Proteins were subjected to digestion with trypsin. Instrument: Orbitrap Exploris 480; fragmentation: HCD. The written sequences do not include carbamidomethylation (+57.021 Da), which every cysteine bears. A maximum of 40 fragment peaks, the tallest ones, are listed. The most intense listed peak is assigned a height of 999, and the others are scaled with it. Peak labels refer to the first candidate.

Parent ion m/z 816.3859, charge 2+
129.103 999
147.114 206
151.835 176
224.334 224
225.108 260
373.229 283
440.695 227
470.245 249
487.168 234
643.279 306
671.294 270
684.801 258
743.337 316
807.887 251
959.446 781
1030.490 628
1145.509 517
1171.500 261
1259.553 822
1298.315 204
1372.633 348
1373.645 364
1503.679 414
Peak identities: 147.11: y1, 959.45: y9, 1030.49: y10, 1145.51: y11, 1259.55: y12, 1372.63: y13, 1503.68: y14, 373.23: b3, 1171.50: b11, 643.28: b12^2+, 743.34: b14^2+, 129.10: y1-18, 470.25: b4-17, 684.80: b13-18^2+, 1373.65: y13 isotope
Call: KMINDAGGSCHNTVK
Confidence: 0.99
Alternatives: -
PTMs: only the fixed ones; Monoisotopic mass: 1630.7556 Da; Precursor mass error: +1.0 ppm; Matched intensity: 79%; Bond coverage: 9 of 14